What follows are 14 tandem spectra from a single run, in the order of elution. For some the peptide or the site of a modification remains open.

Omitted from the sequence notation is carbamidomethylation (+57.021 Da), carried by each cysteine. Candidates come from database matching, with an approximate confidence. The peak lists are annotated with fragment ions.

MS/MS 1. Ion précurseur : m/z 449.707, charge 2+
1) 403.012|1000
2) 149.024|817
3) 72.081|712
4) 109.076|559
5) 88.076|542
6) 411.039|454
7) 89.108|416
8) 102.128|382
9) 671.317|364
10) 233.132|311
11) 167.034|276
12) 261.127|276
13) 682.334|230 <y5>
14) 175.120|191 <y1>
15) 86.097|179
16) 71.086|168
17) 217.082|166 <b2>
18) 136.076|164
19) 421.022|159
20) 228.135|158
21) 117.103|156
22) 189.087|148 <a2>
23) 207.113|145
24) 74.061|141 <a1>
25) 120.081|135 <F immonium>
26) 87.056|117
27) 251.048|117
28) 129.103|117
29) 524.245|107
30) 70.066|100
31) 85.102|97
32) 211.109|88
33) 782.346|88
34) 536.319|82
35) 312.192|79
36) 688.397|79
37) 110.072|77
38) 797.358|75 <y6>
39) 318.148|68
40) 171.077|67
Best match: TDSFWSR
Confidence in the match: 0.85
Could also be: -
Chemical formula: C40H55N11O13; Taxon: Ixodes scapularis; Observed mass: 897.399 Da

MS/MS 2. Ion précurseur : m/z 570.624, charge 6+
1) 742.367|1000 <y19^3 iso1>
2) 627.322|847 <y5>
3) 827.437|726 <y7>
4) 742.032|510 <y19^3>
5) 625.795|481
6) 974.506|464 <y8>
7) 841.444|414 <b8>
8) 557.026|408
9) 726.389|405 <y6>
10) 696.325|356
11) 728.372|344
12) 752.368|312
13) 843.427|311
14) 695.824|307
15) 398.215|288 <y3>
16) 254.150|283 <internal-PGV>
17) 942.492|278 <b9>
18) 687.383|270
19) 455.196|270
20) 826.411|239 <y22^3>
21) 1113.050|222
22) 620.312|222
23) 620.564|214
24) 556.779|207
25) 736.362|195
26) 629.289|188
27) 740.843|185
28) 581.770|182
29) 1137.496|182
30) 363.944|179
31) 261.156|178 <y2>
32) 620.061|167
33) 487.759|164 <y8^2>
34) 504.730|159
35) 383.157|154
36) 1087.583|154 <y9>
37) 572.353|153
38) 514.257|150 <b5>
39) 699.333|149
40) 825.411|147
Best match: VDGNKVDLTPGVPYSHTAHDVELFTVTQHNK
Confidence in the match: 0.90
Could also be: -
Chemical formula: C151H232N42O49; Taxon: Ixodes scapularis; Observed mass: 3417.700 Da

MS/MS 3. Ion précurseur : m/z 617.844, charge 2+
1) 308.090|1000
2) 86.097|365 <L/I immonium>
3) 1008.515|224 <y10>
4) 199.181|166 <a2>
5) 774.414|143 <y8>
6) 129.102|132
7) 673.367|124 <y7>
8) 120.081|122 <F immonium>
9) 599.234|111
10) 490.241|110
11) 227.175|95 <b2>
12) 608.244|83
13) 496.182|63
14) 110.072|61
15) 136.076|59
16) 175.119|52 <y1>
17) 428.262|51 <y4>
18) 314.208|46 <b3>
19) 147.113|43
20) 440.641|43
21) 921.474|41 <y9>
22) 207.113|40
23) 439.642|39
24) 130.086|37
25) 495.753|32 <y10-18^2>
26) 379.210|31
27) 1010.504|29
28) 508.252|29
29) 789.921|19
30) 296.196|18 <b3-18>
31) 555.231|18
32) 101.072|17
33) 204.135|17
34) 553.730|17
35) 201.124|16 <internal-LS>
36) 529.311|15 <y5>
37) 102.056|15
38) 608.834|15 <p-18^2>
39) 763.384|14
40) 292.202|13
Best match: LLSFTGSTPVGR
Confidence in the match: 0.99
Could also be: -
Chemical formula: C55H91N15O17; Taxon: Ixodes scapularis; Observed mass: 1233.673 Da

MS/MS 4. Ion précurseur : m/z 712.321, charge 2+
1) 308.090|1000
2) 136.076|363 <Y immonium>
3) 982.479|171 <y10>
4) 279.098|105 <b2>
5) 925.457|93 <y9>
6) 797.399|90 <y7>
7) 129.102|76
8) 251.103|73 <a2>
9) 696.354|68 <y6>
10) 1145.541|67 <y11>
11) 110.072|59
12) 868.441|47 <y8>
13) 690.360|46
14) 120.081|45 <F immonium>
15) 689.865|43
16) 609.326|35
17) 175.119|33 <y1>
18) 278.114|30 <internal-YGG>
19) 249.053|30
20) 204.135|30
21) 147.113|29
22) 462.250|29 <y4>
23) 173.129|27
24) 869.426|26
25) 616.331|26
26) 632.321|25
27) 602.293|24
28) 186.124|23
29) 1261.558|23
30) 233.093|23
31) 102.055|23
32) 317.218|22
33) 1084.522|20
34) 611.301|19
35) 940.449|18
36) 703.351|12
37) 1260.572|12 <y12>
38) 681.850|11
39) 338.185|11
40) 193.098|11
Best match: YDYGGATSFGMVR
Confidence in the match: 0.99
Could also be: -
Chemical formula: C63H90N16O20S; Taxon: Ixodes scapularis; Observed mass: 1422.627 Da

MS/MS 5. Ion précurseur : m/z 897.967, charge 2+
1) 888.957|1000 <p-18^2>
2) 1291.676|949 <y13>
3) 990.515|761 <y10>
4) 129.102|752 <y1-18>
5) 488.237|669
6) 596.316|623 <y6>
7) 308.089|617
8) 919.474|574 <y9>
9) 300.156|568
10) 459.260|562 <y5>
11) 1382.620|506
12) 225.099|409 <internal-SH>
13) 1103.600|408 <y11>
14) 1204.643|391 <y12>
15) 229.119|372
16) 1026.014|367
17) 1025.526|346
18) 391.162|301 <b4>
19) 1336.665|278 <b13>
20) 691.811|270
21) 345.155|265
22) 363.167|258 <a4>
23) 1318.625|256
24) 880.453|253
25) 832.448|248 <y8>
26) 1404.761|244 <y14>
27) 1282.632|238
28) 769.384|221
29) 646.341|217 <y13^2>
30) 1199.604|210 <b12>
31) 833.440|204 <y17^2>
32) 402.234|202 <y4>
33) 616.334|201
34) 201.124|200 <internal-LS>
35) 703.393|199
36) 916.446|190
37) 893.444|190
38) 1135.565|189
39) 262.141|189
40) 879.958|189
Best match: EGGFLSTLASHVHGPTGK
Confidence in the match: 0.90
Could also be: -
Chemical formula: C79H123N23O25; Observed mass: 1793.919 Da

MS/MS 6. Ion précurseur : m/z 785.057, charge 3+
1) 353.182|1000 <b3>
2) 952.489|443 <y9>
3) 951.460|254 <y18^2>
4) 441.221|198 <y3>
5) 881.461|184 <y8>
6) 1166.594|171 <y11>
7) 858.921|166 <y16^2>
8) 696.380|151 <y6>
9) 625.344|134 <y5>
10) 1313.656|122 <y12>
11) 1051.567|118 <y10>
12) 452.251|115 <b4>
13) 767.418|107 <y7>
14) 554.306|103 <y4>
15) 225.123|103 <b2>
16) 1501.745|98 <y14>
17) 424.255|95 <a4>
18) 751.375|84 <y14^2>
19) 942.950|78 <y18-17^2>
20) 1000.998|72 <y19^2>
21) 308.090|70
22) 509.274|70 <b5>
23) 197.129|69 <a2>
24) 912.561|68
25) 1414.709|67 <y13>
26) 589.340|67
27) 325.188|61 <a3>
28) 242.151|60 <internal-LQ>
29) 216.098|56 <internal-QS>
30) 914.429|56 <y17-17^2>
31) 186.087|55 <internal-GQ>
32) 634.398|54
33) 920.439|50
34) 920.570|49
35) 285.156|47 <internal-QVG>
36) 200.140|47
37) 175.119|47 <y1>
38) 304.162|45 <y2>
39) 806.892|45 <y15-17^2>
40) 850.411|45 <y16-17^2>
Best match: (pyro)-QLQVGQSQSTFDVANAAAIHER
Confidence in the match: 0.99
Could also be: -
Chemical formula: C100H157N31O35; Observed mass: 2352.149 Da

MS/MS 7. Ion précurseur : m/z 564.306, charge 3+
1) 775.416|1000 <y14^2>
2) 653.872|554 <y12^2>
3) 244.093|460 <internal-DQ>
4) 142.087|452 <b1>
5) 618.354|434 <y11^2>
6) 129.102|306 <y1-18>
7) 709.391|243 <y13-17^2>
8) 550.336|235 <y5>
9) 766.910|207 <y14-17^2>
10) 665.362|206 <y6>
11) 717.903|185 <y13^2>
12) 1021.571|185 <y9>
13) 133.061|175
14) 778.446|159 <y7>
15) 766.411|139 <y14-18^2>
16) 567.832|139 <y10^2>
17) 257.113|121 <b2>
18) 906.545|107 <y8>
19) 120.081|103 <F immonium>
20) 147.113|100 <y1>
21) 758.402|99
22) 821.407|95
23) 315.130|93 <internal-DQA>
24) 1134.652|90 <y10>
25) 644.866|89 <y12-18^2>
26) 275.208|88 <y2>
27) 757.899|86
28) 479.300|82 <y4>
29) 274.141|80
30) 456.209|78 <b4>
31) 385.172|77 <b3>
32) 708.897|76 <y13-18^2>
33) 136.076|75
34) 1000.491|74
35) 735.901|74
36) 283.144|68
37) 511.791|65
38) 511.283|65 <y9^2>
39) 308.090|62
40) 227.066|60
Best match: (ac)-VDQATLDKLDAGFKK
Confidence in the match: 0.99
Could also be: -
Chemical formula: C75H123N19O25; Observed mass: 1689.896 Da

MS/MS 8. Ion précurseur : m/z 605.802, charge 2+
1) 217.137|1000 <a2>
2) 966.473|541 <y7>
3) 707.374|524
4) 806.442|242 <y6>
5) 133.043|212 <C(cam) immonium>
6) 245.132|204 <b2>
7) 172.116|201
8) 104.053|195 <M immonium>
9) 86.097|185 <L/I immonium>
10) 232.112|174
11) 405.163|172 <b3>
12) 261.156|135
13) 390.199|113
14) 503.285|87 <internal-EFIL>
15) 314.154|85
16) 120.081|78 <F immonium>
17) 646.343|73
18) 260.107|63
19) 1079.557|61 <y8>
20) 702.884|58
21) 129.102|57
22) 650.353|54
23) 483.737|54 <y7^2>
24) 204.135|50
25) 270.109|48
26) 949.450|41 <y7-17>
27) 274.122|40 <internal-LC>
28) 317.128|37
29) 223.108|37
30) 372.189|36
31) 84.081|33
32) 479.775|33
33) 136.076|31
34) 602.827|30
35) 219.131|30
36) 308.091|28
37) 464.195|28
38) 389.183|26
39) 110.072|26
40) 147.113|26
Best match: MLCEFILER
Confidence in the match: 0.90
Could also be: -
Chemical formula: C53H87N13O15S2; Taxon: Oryctolagus cuniculus; Observed mass: 1209.589 Da

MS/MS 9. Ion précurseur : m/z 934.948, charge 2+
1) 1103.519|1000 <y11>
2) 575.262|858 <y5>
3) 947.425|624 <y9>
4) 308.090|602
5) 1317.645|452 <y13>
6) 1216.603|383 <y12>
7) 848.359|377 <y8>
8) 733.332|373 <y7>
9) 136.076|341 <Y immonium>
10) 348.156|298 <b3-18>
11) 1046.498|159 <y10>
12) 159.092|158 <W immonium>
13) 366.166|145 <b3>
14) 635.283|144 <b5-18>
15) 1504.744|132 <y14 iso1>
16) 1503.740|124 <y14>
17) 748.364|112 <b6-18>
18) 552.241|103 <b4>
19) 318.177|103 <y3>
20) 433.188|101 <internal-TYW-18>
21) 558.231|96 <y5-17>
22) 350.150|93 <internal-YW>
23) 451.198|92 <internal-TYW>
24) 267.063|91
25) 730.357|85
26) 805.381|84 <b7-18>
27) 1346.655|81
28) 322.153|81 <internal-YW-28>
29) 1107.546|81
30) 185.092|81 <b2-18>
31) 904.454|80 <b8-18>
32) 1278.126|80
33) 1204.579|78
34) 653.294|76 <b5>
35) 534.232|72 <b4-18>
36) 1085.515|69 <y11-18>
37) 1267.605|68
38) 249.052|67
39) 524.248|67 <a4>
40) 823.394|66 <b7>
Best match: TTYWTLGVVDGTPCGNK
Confidence in the match: 0.99
Could also be: -
Chemical formula: C82H125N21O27S; Observed mass: 1867.881 Da

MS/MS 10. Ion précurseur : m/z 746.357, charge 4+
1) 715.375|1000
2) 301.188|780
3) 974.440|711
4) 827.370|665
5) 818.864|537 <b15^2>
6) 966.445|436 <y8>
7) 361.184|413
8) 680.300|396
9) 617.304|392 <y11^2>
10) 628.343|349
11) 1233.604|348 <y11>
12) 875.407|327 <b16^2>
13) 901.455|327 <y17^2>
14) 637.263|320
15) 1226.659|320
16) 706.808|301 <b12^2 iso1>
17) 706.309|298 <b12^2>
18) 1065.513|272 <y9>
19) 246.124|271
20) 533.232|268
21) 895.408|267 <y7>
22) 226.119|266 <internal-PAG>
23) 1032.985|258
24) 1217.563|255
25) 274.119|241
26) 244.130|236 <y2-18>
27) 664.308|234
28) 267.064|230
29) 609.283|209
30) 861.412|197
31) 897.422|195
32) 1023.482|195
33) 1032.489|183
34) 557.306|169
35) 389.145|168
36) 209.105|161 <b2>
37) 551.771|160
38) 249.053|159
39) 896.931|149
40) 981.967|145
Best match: AHCIYGLHNDETPAGLPAVAEEFVEDK
Confidence in the match: 0.90
Could also be: -
Chemical formula: C131H196N34O44S; Taxon: Oryctolagus cuniculus; Observed mass: 2981.399 Da

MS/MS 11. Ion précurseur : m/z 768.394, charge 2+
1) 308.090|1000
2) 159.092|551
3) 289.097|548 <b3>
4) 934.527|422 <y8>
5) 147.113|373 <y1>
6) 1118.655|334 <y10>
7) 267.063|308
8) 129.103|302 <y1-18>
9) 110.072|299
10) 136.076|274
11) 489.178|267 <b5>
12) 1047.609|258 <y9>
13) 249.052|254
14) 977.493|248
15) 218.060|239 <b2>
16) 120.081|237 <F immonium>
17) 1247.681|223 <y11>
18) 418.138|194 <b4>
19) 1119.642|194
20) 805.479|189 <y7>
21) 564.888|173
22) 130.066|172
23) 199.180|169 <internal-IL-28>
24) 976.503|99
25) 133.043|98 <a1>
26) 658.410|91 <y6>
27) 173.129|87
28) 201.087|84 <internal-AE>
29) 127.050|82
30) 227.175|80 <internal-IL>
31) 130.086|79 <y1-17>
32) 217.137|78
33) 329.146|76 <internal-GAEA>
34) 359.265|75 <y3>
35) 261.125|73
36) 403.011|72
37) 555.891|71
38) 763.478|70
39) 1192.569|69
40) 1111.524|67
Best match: CGAEAIEFGEILVK
Confidence in the match: 0.99
Could also be: -
Chemical formula: C68H110N16O22S; Taxon: Ixodes scapularis; Observed mass: 1534.773 Da

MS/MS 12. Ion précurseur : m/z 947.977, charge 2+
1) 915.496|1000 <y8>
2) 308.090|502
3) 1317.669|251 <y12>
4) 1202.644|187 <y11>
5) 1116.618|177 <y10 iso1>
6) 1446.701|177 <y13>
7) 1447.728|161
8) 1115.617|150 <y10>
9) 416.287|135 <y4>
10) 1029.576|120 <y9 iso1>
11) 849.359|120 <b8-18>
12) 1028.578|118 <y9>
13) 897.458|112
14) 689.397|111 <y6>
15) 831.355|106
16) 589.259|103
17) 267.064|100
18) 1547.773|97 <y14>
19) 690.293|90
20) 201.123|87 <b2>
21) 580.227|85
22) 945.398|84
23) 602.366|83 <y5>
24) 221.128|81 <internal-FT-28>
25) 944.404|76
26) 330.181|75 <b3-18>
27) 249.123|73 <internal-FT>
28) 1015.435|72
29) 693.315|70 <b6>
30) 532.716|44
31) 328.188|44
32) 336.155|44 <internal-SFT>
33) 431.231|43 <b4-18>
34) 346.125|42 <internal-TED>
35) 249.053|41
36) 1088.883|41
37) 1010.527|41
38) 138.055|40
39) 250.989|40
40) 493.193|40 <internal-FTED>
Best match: ISFTEDSSLPESWGVLK
Confidence in the match: 0.99
Could also be: -
Chemical formula: C86H131N19O29; Taxon: Ixodes scapularis; Observed mass: 1893.939 Da

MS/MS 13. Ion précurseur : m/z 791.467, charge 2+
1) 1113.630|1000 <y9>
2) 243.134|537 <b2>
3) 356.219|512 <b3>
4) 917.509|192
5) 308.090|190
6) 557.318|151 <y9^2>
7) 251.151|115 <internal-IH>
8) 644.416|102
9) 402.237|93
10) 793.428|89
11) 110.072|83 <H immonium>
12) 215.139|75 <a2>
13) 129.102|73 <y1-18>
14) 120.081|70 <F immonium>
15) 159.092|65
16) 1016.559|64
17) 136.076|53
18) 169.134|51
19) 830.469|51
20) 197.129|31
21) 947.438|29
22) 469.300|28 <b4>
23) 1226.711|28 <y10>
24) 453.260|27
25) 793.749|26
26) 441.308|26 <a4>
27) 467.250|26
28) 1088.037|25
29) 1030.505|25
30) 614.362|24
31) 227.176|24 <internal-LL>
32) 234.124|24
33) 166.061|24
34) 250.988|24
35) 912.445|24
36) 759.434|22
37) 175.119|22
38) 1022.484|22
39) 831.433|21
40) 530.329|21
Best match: ELLIHVEFDLILK
Confidence in the match: 0.70
Could also be: -
Observed mass: 1580.919 Da

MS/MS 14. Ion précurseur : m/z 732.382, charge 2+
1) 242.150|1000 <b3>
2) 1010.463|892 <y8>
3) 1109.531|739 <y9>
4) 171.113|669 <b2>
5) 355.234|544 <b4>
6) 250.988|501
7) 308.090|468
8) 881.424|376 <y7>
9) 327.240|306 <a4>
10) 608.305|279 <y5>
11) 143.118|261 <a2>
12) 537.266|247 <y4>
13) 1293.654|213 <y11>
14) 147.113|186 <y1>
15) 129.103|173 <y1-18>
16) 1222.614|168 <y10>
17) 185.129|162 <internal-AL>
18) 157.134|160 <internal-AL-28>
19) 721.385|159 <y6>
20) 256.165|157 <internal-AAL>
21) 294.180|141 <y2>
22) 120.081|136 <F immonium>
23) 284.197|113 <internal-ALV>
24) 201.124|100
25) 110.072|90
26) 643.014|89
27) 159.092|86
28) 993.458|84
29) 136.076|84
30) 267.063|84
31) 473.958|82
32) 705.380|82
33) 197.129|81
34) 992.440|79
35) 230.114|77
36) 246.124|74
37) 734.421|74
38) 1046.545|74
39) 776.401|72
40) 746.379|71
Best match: VAALVECIANEFK
Confidence in the match: 0.99
Could also be: -
Chemical formula: C65H106N16O20S; Taxon: Ixodes scapularis; Observed mass: 1462.749 Da

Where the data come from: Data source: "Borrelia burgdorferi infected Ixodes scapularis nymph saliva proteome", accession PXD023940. Saliva collected into 2% pilocarpine-PBS; about 2 µg protein digested in-solution with trypsin in 2 M urea, reduced with TCEP, alkylated with iodoacetamide; nanoflow LC-MS/MS on a Q Exactive; spectral counting (NSAF). Sample conditions: organism: Ixodes scapularis; material: saliva. Cleaved with trypsin. Data acquired on Q Exactive.